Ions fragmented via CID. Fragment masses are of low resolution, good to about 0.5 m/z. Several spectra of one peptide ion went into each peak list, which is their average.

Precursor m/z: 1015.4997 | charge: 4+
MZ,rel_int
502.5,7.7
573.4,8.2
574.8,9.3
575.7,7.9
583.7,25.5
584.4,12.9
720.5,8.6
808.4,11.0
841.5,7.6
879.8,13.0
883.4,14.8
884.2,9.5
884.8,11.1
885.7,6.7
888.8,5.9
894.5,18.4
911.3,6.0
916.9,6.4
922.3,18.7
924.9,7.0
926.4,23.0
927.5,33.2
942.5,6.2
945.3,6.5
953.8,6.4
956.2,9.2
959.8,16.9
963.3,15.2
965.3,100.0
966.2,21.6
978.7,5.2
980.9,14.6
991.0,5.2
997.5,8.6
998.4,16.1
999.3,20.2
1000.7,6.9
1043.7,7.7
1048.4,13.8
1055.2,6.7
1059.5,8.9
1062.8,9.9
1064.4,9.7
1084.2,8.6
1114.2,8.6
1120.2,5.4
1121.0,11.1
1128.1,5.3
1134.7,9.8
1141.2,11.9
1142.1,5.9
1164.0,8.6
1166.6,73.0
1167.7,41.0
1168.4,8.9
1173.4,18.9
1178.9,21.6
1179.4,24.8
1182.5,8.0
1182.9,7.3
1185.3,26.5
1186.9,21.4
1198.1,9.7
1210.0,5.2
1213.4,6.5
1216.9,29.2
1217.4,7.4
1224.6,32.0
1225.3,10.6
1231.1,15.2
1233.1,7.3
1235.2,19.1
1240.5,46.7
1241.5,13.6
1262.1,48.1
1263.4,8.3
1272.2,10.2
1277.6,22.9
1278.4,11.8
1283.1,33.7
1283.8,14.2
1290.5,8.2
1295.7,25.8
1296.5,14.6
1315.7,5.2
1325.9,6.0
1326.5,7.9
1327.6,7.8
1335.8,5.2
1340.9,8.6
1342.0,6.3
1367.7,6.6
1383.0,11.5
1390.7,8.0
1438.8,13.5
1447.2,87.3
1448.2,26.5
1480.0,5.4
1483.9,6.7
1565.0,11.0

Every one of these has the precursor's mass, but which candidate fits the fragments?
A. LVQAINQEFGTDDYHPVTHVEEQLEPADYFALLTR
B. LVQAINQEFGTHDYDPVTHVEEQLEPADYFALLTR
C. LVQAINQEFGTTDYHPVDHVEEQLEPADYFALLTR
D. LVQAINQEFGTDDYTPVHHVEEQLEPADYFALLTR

D = LVQAINQEFGTDDYTPVHHVEEQLEPADYFALLTR. Matched ions (b and y): 32 for A, 32 for B, 31 for C and 34 for D.

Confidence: 99%
Fragment assignments:
- 502.5: y4
- 573.4: y5
- 720.5: y6
- 883.4: y7
- 922.3: b24³⁺
- 965.3: b25³⁺
- 998.4: y8
- 1043.7: b9
- 1141.2: y29³⁺
- 1166.6: y10
- 1167.7: y10 M+1
- 1182.9: y20²⁺
- 1216.9: y31³⁺
- 1233.1: y21²⁺
- 1240.5: y32³⁺
- 1262.1: b22²⁺ or b33³⁺
- 1283.1: y33³⁺
- 1295.7: y11
- 1296.5: y11 M+1
- 1383.0: b24²⁺
- 1390.7: y12-H2O
- 1447.2: b25²⁺